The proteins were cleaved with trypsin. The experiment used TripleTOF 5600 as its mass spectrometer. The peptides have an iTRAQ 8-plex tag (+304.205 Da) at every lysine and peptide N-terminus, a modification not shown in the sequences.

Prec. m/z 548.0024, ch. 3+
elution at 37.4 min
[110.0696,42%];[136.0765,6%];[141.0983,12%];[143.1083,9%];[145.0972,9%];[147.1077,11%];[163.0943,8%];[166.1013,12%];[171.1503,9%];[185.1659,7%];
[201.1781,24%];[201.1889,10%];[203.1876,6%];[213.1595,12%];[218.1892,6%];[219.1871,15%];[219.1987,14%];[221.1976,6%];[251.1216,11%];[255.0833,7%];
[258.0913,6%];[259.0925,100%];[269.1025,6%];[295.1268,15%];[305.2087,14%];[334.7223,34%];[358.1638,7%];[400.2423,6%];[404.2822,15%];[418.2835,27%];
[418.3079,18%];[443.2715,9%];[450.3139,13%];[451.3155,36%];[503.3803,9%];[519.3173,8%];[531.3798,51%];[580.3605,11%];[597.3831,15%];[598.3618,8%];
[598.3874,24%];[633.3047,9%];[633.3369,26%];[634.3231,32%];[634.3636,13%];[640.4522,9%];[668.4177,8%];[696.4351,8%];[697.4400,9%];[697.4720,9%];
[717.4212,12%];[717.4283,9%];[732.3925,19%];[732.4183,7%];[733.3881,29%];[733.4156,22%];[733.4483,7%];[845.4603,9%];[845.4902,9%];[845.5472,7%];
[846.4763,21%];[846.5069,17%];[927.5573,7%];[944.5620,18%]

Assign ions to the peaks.
b1+ = 404.28, y1+ = 451.32, b2+ = 519.32, y2+ = 598.39, b3+ = 634.32, b4+ = 733.42, b5+ = 846.48, b6-H2O+ = 927.56

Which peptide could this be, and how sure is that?
VDDVIVVFK (confidence 0.99)